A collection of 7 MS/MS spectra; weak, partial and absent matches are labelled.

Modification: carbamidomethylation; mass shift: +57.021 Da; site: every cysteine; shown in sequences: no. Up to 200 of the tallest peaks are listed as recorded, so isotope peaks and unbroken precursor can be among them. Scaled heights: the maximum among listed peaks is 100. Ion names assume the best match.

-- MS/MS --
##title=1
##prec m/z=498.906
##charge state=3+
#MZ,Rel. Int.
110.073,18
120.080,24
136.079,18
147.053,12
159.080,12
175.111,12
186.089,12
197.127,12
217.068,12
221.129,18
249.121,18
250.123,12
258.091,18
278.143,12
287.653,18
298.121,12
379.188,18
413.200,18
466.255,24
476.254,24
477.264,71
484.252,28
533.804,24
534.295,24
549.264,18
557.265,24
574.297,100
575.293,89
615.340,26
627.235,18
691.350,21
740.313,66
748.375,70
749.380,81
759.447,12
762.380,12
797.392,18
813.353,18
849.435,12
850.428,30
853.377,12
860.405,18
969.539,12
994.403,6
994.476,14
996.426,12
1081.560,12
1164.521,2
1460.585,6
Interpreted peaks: no assignments
Candidate sequences: unidentified

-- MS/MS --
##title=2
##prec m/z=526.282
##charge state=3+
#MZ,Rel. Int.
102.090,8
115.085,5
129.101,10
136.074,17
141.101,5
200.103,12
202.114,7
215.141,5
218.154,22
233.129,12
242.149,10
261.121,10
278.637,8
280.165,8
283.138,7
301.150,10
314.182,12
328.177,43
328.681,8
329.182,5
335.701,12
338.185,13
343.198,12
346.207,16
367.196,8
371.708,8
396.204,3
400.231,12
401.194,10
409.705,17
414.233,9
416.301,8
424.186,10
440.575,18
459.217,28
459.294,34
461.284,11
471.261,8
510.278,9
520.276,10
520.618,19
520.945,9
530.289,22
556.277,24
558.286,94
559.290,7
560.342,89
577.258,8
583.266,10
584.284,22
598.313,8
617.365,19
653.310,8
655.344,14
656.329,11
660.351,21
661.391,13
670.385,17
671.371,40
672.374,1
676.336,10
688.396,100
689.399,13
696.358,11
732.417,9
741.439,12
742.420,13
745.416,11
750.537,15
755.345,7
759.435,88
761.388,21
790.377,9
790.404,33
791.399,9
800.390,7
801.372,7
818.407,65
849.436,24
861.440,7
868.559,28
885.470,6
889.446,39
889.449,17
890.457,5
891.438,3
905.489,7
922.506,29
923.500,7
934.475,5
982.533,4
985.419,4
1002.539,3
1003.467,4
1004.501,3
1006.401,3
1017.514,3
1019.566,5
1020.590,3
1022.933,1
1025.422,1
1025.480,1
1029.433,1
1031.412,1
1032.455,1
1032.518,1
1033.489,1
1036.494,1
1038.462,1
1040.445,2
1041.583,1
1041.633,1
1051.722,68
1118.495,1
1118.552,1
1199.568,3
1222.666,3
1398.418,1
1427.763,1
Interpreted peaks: no assignments
Candidate sequences: not identified

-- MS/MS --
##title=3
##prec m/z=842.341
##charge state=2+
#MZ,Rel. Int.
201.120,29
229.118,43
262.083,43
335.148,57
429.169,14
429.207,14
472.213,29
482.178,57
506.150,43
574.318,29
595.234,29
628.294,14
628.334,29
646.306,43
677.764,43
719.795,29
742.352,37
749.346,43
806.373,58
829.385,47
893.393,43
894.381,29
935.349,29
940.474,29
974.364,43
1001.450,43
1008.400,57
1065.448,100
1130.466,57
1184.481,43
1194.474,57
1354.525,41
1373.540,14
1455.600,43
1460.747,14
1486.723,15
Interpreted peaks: no assignments
Candidate sequences: not identified

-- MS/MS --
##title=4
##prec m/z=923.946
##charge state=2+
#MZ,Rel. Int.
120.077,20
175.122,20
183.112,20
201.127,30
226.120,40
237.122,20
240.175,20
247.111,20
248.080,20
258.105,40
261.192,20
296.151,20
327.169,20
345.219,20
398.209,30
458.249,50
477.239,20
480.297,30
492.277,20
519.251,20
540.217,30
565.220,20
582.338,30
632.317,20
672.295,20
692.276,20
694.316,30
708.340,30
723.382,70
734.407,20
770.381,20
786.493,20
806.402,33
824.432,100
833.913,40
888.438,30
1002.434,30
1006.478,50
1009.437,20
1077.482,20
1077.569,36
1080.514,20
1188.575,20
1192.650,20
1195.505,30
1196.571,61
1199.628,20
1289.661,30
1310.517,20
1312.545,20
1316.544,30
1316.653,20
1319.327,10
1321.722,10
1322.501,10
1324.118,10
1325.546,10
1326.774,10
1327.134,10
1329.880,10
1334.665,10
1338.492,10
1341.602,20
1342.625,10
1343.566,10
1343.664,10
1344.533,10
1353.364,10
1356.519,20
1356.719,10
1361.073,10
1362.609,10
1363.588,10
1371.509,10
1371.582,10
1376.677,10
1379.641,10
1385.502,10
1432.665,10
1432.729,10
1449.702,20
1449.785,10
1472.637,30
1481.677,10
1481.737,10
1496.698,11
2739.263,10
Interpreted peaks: no assignments
Candidate sequences: none found

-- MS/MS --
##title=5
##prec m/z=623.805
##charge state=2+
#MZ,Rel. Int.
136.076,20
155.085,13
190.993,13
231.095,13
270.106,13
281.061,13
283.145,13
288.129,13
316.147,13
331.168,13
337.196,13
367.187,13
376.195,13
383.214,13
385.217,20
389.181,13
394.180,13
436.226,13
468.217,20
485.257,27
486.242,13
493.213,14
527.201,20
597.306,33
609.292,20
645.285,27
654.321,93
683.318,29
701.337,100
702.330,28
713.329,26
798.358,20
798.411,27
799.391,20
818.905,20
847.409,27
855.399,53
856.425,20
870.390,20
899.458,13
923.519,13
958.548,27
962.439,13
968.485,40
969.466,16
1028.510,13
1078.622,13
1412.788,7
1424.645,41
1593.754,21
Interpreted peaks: no assignments
Candidate sequences: unassigned

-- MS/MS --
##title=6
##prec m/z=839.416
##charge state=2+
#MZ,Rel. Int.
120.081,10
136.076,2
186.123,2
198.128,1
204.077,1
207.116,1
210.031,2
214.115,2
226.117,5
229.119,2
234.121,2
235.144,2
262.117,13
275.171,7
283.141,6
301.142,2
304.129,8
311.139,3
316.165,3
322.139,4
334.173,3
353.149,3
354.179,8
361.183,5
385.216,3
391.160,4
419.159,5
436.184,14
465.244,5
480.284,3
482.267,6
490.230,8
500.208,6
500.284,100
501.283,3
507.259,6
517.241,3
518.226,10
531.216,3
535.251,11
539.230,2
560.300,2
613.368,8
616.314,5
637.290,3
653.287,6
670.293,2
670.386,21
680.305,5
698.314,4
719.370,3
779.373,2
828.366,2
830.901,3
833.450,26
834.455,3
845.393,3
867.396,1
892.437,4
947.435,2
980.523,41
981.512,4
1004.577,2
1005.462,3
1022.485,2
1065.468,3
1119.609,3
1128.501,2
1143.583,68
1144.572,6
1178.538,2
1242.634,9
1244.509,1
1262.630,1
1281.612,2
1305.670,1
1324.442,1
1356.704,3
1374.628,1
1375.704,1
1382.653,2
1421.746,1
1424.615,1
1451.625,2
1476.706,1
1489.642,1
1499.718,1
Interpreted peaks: no assignments
Candidate sequences: no peptide assigned

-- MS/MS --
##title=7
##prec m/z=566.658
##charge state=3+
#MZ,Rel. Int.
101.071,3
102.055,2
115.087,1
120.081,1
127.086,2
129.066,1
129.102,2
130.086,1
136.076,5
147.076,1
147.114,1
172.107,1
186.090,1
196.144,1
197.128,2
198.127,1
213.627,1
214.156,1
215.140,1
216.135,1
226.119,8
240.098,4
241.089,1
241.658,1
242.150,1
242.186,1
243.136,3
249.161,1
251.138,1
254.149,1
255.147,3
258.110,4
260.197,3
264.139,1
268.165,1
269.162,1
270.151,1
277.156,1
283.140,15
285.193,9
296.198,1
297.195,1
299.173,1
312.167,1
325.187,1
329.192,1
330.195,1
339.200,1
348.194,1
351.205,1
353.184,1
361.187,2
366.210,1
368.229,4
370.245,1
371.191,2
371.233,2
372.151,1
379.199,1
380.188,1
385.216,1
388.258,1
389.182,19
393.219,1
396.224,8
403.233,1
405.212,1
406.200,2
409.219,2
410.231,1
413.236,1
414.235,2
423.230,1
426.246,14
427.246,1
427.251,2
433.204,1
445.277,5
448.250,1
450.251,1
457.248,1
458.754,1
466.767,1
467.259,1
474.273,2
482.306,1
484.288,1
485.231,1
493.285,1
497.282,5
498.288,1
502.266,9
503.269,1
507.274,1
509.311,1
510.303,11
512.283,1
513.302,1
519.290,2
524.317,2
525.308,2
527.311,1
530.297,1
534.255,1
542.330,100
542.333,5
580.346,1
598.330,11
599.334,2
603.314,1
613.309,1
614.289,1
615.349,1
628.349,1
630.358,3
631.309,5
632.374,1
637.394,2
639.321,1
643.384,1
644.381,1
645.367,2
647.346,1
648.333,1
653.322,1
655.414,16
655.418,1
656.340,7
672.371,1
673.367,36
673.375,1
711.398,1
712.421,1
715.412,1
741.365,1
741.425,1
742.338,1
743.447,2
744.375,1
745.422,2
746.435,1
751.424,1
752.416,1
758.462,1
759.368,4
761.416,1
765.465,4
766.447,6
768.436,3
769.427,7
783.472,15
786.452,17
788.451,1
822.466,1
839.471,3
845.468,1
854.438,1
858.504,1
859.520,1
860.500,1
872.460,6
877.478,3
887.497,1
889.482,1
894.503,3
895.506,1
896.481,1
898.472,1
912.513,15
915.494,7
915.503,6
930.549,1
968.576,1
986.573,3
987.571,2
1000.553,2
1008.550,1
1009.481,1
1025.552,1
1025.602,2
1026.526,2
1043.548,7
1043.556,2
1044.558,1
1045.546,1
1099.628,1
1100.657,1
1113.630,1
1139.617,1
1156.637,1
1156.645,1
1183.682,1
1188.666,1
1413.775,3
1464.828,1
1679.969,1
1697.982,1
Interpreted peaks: no assignments
Candidate sequences: unassigned

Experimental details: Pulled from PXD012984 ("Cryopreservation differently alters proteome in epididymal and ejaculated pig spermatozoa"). The sample originates from Sus scrofa domesticus. Conditions of this sample: material: spermatozoa. The digest was prepared with trypsin. The instrument was TripleTOF 5600.